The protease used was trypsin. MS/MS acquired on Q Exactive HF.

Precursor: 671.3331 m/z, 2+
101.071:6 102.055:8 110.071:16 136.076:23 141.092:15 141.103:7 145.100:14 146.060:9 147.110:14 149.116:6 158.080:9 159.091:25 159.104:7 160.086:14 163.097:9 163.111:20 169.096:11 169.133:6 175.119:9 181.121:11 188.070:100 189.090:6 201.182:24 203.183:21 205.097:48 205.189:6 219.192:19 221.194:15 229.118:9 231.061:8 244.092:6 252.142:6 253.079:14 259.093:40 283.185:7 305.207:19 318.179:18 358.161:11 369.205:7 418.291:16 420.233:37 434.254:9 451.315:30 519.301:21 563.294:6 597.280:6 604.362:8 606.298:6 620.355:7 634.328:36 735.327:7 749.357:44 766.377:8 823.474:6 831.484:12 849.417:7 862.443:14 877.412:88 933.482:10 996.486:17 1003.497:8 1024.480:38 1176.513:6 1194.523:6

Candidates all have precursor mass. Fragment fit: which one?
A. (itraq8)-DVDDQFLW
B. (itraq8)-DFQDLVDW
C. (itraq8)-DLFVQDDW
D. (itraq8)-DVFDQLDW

It is A, (itraq8)-DVDDQFLW.

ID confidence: very strong, 99%
Fragment annotation: 101.071 is imm Q, 159.091 is imm W, 205.097 is y(1)+, 305.207 is whole tag, 318.179 is y(2)+, 420.233 is b(1)+, 519.301 is b(2)+, 634.328 is b(3)+, 749.357 is b(4)+, 849.417 is a(5)+, 877.412 is b(5)+, 996.486 is a(6)+, 1024.480 is b(6)+